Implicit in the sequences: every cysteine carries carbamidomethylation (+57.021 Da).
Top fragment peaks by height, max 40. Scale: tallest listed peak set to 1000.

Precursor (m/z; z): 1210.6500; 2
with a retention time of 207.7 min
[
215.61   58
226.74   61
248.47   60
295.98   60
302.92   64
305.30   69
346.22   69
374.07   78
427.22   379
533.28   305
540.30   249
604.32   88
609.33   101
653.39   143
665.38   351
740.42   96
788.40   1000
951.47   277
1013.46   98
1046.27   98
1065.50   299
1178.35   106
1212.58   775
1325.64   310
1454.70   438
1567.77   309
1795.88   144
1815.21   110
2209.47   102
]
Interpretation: ISLPTLDIIEIFNYPSAPNFR (confidence 99%)
Modified residues: none | Theoretical neutral mass: 2419.2787 Da | Precursor error: +2.8 ppm | Backbone bonds with an ion: 10 of 20 | Protein match: P-type domain-containing protein (aagr-2, Q21750) | Protein's organism: Caenorhabditis elegans
Labelled peaks:
ion	m/z
PTLD internal	427.22
y4	533.28
PTLDI internal	540.30
y5	604.32
PTLDII internal	653.39
b7	740.42
y7	788.40
y8	951.47
y9	1065.50
y10	1212.58
y12	1454.70
y13	1567.77
y15	1795.88

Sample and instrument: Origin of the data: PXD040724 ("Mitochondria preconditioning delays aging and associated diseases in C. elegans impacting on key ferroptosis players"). Organism: Caenorhabditis elegans. Protein cleavage by trypsin. Measured on Q Exactive.